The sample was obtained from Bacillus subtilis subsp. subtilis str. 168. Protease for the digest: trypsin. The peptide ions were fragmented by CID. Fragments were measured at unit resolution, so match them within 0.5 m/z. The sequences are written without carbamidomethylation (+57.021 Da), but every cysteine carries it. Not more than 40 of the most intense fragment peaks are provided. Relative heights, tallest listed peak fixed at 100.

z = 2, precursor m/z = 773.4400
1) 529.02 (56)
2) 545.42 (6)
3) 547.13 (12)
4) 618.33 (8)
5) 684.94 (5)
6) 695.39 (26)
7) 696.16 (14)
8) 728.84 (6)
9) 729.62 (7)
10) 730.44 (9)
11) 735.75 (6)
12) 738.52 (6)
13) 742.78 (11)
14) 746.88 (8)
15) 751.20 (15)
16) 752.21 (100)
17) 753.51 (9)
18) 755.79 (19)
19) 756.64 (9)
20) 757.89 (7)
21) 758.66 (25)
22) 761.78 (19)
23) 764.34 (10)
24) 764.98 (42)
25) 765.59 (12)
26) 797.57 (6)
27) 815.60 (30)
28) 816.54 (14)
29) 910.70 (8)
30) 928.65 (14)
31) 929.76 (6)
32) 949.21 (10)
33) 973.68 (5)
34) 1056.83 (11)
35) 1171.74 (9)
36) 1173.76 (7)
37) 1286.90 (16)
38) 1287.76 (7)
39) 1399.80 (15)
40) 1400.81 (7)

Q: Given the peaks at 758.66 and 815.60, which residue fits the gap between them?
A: Gap of 56.94 observed, consistent with residue mass 57.02 for glycine (G).

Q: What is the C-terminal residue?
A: The residue is lysine (K).

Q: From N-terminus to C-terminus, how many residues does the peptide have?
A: A total of 15 residues.

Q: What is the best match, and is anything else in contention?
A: [+43.0058]-IFADGALGGRTALLK (fairly confident, 90%)

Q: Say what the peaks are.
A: 545.42 = y5, 758.66 = y7, 815.60 = y8, 928.65 = y9, 1056.83 = y11, 529.02 = y11^2+, 1171.74 = y12, 695.39 = y14^2+, 618.33 = b6, 1173.76 = b12, 1399.80 = b14, 797.57 = y8-H2O, 910.70 = y9-H2O, 764.34 = precursor-H2O^2+, 816.54 = y8 iso1, 929.76 = y9 iso1, 1400.81 = b14 iso1

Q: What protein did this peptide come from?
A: Putative amidohydrolase YtcJ (ytcJ, O34355), residues 283 to 297.

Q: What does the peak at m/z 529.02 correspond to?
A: Peak at m/z 529.02, assigned y11^2+: the last 11 residues (GALGGRTALLK), charge 2+.

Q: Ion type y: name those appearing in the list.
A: y5, y7, y8, y9, y11, y12 and y14.